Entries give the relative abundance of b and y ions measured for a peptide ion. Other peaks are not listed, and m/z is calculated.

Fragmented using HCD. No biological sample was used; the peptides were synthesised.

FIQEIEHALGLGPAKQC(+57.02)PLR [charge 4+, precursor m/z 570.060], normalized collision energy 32
mass 1196.657; int 2; assignment y11
mass 1026.551; int 12; assignment y9
mass 969.530; int 10; assignment y8
mass 945.007; int 14; assignment y17^2
mass 880.485; int 29; assignment y16^2
mass 872.477; int 7; assignment y7
mass 823.943; int 21; assignment y15^2
mass 801.440; int 12; assignment y6
mass 759.422; int 29; assignment y14^2
mass 710.721; int 12; assignment y19^3
mass 703.377; int 2; assignment b13^2
mass 690.893; int 38; assignment y13^2
mass 673.345; int 69; assignment y5
mass 673.026; int 55; assignment y18^3
mass 655.374; int 36; assignment y12^2
mass 631.345; int 5; assignment b5
mass 630.340; int 24; assignment y17^3
mass 598.832; int 33; assignment y11^2
mass 587.326; int 12; assignment y16^3
mass 570.321; int 100; assignment y10^2
mass 549.631; int 7; assignment y15^3
mass 545.286; int 14; assignment y4
mass 513.779; int 40; assignment y9^2
mass 506.617; int 14; assignment y14^3
mass 485.269; int 26; assignment y8^2
mass 401.224; int 7; assignment y6^2
mass 389.218; int 5; assignment b3
mass 385.256; int 10; assignment y3
mass 288.203; int 10; assignment y2
mass 261.160; int 26; assignment b2
mass 175.119; int 14; assignment y1

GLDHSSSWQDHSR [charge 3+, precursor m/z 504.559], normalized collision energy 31
mass 1113.460; int 5; assignment b10
mass 1089.471; int 13; assignment y9
mass 1002.439; int 7; assignment y8
mass 915.407; int 6; assignment y7
mass 870.374; int 14; assignment b8
mass 828.375; int 12; assignment y6
mass 684.295; int 40; assignment b7
mass 671.282; int 32; assignment y11^2
mass 669.279; int 2; assignment b12^2
mass 642.295; int 67; assignment y5
mass 625.763; int 1; assignment b11^2
mass 613.768; int 30; assignment y10^2
mass 597.263; int 9; assignment b6
mass 545.239; int 44; assignment y9^2
mass 514.237; int 100; assignment y4
mass 510.231; int 12; assignment b5
mass 501.723; int 16; assignment y8^2
mass 458.207; int 13; assignment y7^2
mass 435.691; int 8; assignment b8^2
mass 423.199; int 15; assignment b4
mass 414.691; int 13; assignment y6^2
mass 399.210; int 74; assignment y3
mass 321.651; int 6; assignment y5^2
mass 286.140; int 5; assignment b3
mass 262.151; int 27; assignment y2
mass 257.622; int 12; assignment y4^2
mass 200.109; int 25; assignment y3^2
mass 175.119; int 9; assignment y1
mass 171.113; int 18; assignment b2

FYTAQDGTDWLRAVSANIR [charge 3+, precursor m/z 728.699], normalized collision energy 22
mass 1019.011; int 4; assignment y18^2
mass 937.479; int 100; assignment y17^2
mass 886.956; int 41; assignment y16^2
mass 851.437; int 42; assignment y15^2
mass 812.891; int 3; assignment b14^2
mass 787.408; int 41; assignment y14^2
mass 729.894; int 23; assignment y13^2
mass 726.309; int 4; assignment b6
mass 701.383; int 4; assignment y12^2
mass 650.860; int 3; assignment y11^2
mass 611.282; int 4; assignment b5
mass 593.346; int 6; assignment y10^2
mass 560.315; int 4; assignment y5
mass 483.224; int 4; assignment b4
mass 443.764; int 3; assignment y8^2
mass 412.187; int 14; assignment b3
mass 311.139; int 32; assignment b2
mass 175.119; int 1; assignment y1

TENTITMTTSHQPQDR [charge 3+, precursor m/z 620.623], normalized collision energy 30
mass 1301.590; int 14; assignment y11
mass 1200.543; int 9; assignment y10
mass 1069.502; int 18; assignment y9
mass 968.454; int 21; assignment y8
mass 879.907; int 6; assignment y15^2
mass 867.407; int 14; assignment y7
mass 815.386; int 82; assignment y14^2
mass 780.375; int 16; assignment y6
mass 758.365; int 37; assignment y13^2
mass 707.841; int 48; assignment y12^2
mass 651.299; int 100; assignment y11^2
mass 643.316; int 20; assignment y5
mass 609.277; int 2; assignment b11^2
mass 600.775; int 24; assignment y10^2
mass 535.255; int 23; assignment y9^2
mass 515.257; int 53; assignment y4
mass 484.731; int 7; assignment y8^2
mass 446.188; int 10; assignment b4
mass 434.207; int 2; assignment y7^2
mass 390.691; int 7; assignment y6^2
mass 345.140; int 8; assignment b3
mass 231.098; int 60; assignment b2
mass 175.119; int 12; assignment y1

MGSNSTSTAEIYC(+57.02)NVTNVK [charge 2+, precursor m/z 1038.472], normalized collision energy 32
mass 1686.800; int 15; assignment y15
mass 1599.768; int 30; assignment y14
mass 1498.721; int 63; assignment y13
mass 1411.689; int 51; assignment y12
mass 1310.641; int 60; assignment y11
mass 1239.604; int 68; assignment y10
mass 1110.561; int 55; assignment y9
mass 997.477; int 100; assignment y8
mass 834.414; int 51; assignment y7
mass 674.383; int 29; assignment y6
mass 560.340; int 14; assignment y5
mass 477.176; int 16; assignment b5
mass 461.272; int 60; assignment y4
mass 390.144; int 15; assignment b4
mass 360.224; int 24; assignment y3
mass 276.101; int 12; assignment b3
mass 246.181; int 15; assignment y2
mass 189.069; int 16; assignment b2
mass 147.113; int 15; assignment y1

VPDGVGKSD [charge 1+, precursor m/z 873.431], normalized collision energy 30
mass 774.363; int 88; assignment y8
mass 740.394; int 33; assignment b8
mass 677.310; int 22; assignment y7
mass 653.362; int 100; assignment b7
mass 562.283; int 70; assignment y6
mass 525.267; int 29; assignment b6
mass 505.262; int 12; assignment y5
mass 468.245; int 65; assignment b5
mass 406.193; int 66; assignment y4
mass 369.177; int 65; assignment b4
mass 349.172; int 22; assignment y3
mass 312.155; int 6; assignment b3
mass 197.128; int 10; assignment b2

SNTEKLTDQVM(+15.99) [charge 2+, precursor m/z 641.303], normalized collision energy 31
mass 1116.553; int 7; assignment b10
mass 1080.524; int 5; assignment y9
mass 1017.485; int 11; assignment b9
mass 979.477; int 3; assignment y8
mass 889.426; int 7; assignment b8
mass 850.434; int 3; assignment y7
mass 774.399; int 5; assignment b7
mass 722.339; int 1; assignment y6
mass 673.352; int 7; assignment b6
mass 560.267; int 3; assignment b5
mass 509.246; int 3; assignment b9^2
mass 508.207; int 3; assignment y4
mass 445.217; int 3; assignment b8^2
mass 432.173; int 4; assignment b4
mass 393.180; int 2; assignment y3
mass 303.130; int 5; assignment b3
mass 265.122; int 39; assignment y2
mass 202.082; int 16; assignment b2
mass 166.053; int 100; assignment y1

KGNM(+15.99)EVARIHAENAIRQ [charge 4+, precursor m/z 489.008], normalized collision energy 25
mass 769.381; int 3; assignment b14^2
mass 733.862; int 6; assignment b13^2
mass 730.384; int 12; assignment y6
mass 676.841; int 9; assignment b12^2
mass 639.855; int 9; assignment y11^2
mass 612.319; int 15; assignment b11^2
mass 608.976; int 65; assignment y16^3
mass 602.985; int 9; assignment b16^3
mass 601.342; int 56; assignment y5
mass 589.969; int 3; assignment y15^3
mass 576.801; int 44; assignment b10^2
mass 576.245; int 6; assignment b5
mass 513.256; int 26; assignment b14^3
mass 508.271; int 6; assignment b9^2
mass 489.577; int 47; assignment b13^3
mass 487.299; int 24; assignment y4
mass 469.744; int 3; assignment y8^2
mass 459.928; int 15; assignment y12^3
mass 451.563; int 100; assignment b12^3
mass 416.262; int 29; assignment y3
mass 408.549; int 18; assignment b11^3
mass 401.214; int 9; assignment y7^2
mass 384.870; int 18; assignment b10^3
mass 365.696; int 6; assignment y6^2
mass 303.178; int 15; assignment y2
mass 301.174; int 6; assignment y5^2
mass 147.076; int 12; assignment y1

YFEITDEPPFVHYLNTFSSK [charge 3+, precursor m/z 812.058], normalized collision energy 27
mass 1536.785; int 6; assignment y13
mass 1439.732; int 4; assignment y12
mass 1195.611; int 2; assignment y10
mass 1136.052; int 6; assignment y19^2
mass 1096.542; int 10; assignment y9
mass 1062.518; int 44; assignment y18^2
mass 997.997; int 42; assignment y17^2
mass 959.483; int 7; assignment y8
mass 941.455; int 91; assignment y16^2
mass 933.441; int 2; assignment b15^2
mass 898.383; int 2; assignment b7
mass 890.931; int 25; assignment y15^2
mass 833.417; int 12; assignment y14^2
mass 796.420; int 4; assignment y7
mass 768.896; int 100; assignment y13^2
mass 720.370; int 4; assignment y12^2
mass 683.336; int 2; assignment y6
mass 654.313; int 2; assignment b5
mass 569.293; int 1; assignment y5
mass 553.266; int 8; assignment b4
mass 548.775; int 2; assignment y9^2
mass 468.245; int 1; assignment y4
mass 440.182; int 43; assignment b3
mass 321.177; int 4; assignment y3
mass 311.139; int 38; assignment b2
mass 234.145; int 3; assignment y2
mass 147.113; int 2; assignment y1

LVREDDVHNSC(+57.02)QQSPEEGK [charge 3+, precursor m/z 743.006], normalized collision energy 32
mass 1263.527; int 19; assignment y11
mass 1149.484; int 15; assignment y10
mass 1078.528; int 4; assignment b9
mass 1062.452; int 12; assignment y9
mass 1012.442; int 12; assignment b17^2
mass 964.485; int 19; assignment b8
mass 947.921; int 15; assignment b16^2
mass 902.421; int 8; assignment y8
mass 834.873; int 27; assignment b14^2
mass 827.426; int 46; assignment b7
mass 791.357; int 23; assignment b13^2
mass 774.363; int 8; assignment y7
mass 750.331; int 42; assignment y13^2
mass 728.357; int 100; assignment b6
mass 727.328; int 19; assignment b12^2
mass 700.797; int 15; assignment y12^2
mass 663.299; int 8; assignment b11^2
mass 646.304; int 27; assignment y6
mass 613.330; int 8; assignment b5
mass 583.283; int 19; assignment b10^2
mass 559.272; int 42; assignment y5
mass 539.767; int 38; assignment b9^2
mass 482.746; int 31; assignment b8^2
mass 333.177; int 19; assignment y3
mass 204.134; int 35; assignment y2
mass 147.113; int 8; assignment y1

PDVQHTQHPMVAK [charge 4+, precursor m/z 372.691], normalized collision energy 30
mass 943.438; int 4; assignment b8
mass 806.379; int 13; assignment b7
mass 682.370; int 4; assignment y6
mass 678.321; int 4; assignment b6
mass 586.269; int 12; assignment b10^2
mass 577.273; int 6; assignment b5
mass 545.312; int 48; assignment y5
mass 524.771; int 14; assignment y9^2
mass 520.749; int 10; assignment b9^2
mass 472.223; int 64; assignment b8^2
mass 448.259; int 56; assignment y4
mass 440.214; int 14; assignment b4
mass 347.502; int 5; assignment b9^3
mass 317.218; int 39; assignment y3
mass 315.151; int 4; assignment b8^3
mass 312.155; int 17; assignment b3
mass 289.140; int 3; assignment b5^2
mass 273.159; int 100; assignment y5^2
mass 218.150; int 50; assignment y2
mass 213.087; int 34; assignment b2
mass 147.113; int 48; assignment y1

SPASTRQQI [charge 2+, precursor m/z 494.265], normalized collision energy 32
mass 900.490; int 6; assignment y8
mass 856.427; int 4; assignment b8
mass 803.437; int 100; assignment y7
mass 732.400; int 78; assignment y6
mass 728.369; int 5; assignment b7
mass 645.368; int 21; assignment y5
mass 600.310; int 4; assignment b6
mass 544.320; int 6; assignment y4
mass 450.749; int 43; assignment y8^2
mass 428.717; int 5; assignment b8^2
mass 364.688; int 2; assignment b7^2
mass 343.161; int 3; assignment b4
mass 260.160; int 2; assignment y2
mass 256.129; int 19; assignment b3
mass 185.092; int 41; assignment b2
mass 132.102; int 3; assignment y1

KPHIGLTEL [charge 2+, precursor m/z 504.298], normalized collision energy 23
mass 879.493; int 5; assignment y8
mass 876.494; int 43; assignment b8
mass 782.441; int 34; assignment y7
mass 747.451; int 34; assignment b7
mass 646.404; int 24; assignment b6
mass 645.382; int 5; assignment y6
mass 533.319; int 3; assignment b5
mass 532.298; int 5; assignment y5
mass 476.298; int 14; assignment b4
mass 475.276; int 1; assignment y4
mass 438.751; int 100; assignment b8^2
mass 374.229; int 12; assignment b7^2
mass 363.214; int 7; assignment b3
mass 362.192; int 12; assignment y3
mass 323.705; int 2; assignment b6^2
mass 261.145; int 13; assignment y2
mass 226.155; int 47; assignment b2
mass 132.102; int 28; assignment y1

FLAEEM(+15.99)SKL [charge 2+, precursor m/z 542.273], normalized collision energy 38
mass 936.471; int 16; assignment y8
mass 823.387; int 100; assignment y7
mass 752.349; int 25; assignment y6
mass 623.307; int 28; assignment y5
mass 494.264; int 24; assignment y4
mass 347.229; int 34; assignment y3
mass 332.197; int 6; assignment b3
mass 261.160; int 76; assignment b2
mass 260.197; int 37; assignment y2
mass 132.102; int 4; assignment y1